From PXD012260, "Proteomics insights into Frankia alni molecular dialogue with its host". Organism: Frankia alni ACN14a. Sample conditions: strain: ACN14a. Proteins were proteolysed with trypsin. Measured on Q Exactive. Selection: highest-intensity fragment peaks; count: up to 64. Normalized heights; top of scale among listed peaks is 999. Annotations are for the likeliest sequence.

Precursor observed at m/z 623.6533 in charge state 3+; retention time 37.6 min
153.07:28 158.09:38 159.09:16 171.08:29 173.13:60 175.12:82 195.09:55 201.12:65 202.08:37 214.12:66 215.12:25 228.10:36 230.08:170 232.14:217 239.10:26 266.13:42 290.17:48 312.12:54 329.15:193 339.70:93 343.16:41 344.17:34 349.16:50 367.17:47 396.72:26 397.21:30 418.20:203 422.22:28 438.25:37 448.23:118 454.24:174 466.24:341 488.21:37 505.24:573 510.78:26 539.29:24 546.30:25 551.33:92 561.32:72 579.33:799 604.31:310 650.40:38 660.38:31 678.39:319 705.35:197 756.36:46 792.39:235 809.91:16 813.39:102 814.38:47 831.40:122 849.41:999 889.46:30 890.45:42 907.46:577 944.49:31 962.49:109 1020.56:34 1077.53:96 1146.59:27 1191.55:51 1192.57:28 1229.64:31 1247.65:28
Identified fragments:
ion	m/z
y1-NH3	158.09
TV-CO internal	173.13
y1	175.12
b2	195.09
TV internal	201.12
ND-CO internal	202.08
VN internal	214.12
y2-NH3	215.12
ND internal	230.08
y2	232.14
b3	266.13
b6++	290.17
VND internal	329.15
b7++	339.70
NDL internal	343.16
y7-H2O++	344.17
b4-H2O	349.16
b4	367.17
b8++	396.72
y4	418.20
a5	438.25
b5-H2O	448.23
b9++	454.24
b5	466.24
y5-NH3	488.21
y5	505.24
b10++	510.78
b11++	539.29
a6	551.33
b6-H2O	561.32
b6	579.33
y6	604.31
b7-H2O	660.38
b7	678.39
y7	705.35
y8	792.39
y9-H2O	831.40
y9	849.41
b9	907.46
y10	962.49
b12-H2O	1146.59
Peptide: HGATVIVNDLGSTVSGEGR
Confidence: very strong
Modifications: none
Chemical formula: C77H129N25O29
Monoisotopic mass: 1867.9388 Da
Error: -0.4 ppm
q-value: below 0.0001
Protein match: Short-chain dehydrogenase/reductase (FRAAL3422, Q0RK92)
Position in protein: 30-48
Species: Frankia alni
Order taken from the database: H1-G2, G16-E17